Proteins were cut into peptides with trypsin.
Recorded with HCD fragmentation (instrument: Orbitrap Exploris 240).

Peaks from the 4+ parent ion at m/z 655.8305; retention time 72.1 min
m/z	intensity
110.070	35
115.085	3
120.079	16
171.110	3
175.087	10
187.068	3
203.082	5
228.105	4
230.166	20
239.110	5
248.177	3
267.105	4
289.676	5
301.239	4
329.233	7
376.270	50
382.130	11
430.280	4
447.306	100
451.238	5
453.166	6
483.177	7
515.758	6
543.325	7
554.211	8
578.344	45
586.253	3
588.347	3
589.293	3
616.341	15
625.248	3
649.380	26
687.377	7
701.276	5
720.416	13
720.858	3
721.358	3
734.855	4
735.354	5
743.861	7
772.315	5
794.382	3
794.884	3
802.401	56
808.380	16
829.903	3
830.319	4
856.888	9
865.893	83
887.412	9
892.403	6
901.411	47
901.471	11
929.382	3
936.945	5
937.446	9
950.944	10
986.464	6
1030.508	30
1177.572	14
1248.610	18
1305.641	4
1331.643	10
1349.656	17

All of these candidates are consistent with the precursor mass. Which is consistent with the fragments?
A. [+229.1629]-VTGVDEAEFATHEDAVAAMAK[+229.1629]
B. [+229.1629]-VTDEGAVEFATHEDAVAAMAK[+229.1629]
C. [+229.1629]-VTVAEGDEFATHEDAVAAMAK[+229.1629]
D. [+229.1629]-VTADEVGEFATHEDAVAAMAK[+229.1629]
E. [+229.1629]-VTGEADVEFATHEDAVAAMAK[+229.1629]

E = [+229.1629]-VTGEADVEFATHEDAVAAMAK[+229.1629]. Matched b and y ions per candidate: 19 for A, 20 for B, 19 for C, 20 for D and 22 for E.

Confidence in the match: 0.99
Assignments:
110.07  imm. H
120.08  imm. F
171.11  internal AV
175.09  internal AM-CO
187.07  internal GE
203.08  internal AM
230.17  intact tag
239.11  internal TH
267.11  internal HE
289.68  y3++
301.24  a1+
329.23  b1+
376.27  y1+
382.13  internal HED
430.28  b2+
447.31  y2+
453.17  internal HEDA
483.18  internal THED
578.34  y3+
588.35  a4+
616.34  b4+
649.38  y4+
687.38  b5+
720.42  y5+
734.86  b12-H2O++
735.35  b12-H2O++ M+1
743.86  b12++
802.40  b6+
808.38  b13++
856.89  b14-H2O++
865.89  b14++
892.40  b15-H2O++
901.41  b15++
901.47  b7+
950.94  b16++
986.46  b17++
1030.51  b8+
1177.57  b9+
1248.61  b10+
1331.64  b11-H2O+
1349.66  b11+